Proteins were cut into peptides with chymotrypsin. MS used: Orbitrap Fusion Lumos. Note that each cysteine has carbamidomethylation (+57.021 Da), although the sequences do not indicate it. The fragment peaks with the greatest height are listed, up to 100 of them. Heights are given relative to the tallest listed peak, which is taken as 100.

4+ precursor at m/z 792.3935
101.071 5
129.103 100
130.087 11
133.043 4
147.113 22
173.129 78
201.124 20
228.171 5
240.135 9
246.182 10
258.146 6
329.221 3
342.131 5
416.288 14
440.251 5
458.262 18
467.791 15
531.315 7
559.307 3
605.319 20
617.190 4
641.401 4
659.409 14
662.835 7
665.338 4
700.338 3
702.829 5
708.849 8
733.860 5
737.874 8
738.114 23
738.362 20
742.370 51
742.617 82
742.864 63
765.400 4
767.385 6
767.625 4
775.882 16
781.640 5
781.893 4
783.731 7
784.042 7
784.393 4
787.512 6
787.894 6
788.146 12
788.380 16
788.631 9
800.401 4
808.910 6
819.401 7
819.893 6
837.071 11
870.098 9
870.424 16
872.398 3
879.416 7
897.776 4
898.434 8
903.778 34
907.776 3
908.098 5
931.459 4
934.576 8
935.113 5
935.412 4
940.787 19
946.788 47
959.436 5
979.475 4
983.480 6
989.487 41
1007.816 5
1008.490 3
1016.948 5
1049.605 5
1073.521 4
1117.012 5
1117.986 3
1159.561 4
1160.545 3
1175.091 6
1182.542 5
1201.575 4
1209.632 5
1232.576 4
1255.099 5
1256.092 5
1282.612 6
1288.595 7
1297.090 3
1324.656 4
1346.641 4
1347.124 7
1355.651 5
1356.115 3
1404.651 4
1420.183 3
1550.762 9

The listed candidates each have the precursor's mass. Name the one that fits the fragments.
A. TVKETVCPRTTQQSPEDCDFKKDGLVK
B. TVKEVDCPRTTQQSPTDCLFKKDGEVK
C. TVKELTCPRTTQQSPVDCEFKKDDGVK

TVKETVCPRTTQQSPEDCDFKKDGLVK, option A. Matching the b and y ions to the spectrum gives 34 for A, 10 for B and 8 for C.

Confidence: 0.99
Fragment annotation:
* 147.11 = y1 +K
* 246.18 = y2 +V
* 416.29 = y4 +GL
* 531.32 = y5 +D
* 659.41 = y6 +K
* 787.51 = y7 +K
* 934.58 = y8 +F
* 467.79 = y8 2+
* 1049.61 = y9 +D
* 1209.63 = y10 +C
* 605.32 = y10 2+
* 1324.66 = y11 +D
* 662.84 = y11 2+
* 1550.76 = y13 +PE
* 775.88 = y13 2+
* 819.40 = y14 2+ +S
* 1175.09 = y20 2+
* 783.73 = y20 3+
* 1255.10 = y21 2+ +C
* 837.07 = y21 3+
* 870.10 = y22 3+ +V
* 903.78 = y23 3+ +T
* 946.79 = y24 3+ +E
* 989.49 = y25 3+ +K
* 742.37 = y25 4+
* 201.12 = b2 +TV
* 329.22 = b3 +K
* 458.26 = b4 +E
* 559.31 = b5 +T
* 765.40 = b13 2+
* 808.91 = b14 2+ +S
* 979.48 = b17 2+ +PED
* 1117.01 = b19 2+ +CD
* 879.42 = b22 3+ +FKK
* 1404.65 = b24 2+ +DG
* 129.10 = y1-H2O
* 130.09 = y1-NH3
* 228.17 = y2-H2O
* 641.40 = y6-H2O
* 1346.64 = y23-NH3 2+
* 440.25 = b4-H2O
* 800.40 = b7-H2O
* 898.43 = b8-NH3
* 173.13 = a2
* 787.89 = prec-H2O 4+
* 788.15 = prec-NH3 4+
* 240.14 = int. KE-H2O
* 258.15 = int. KE
* 342.13 = int. PED
* 617.19 = int. PEDCD
* 101.07 = Imm-Q
* 133.04 = Imm-C(cam)
* 742.62 = y25 4+ isotope
* 742.86 = y25 4+ 2nd isotope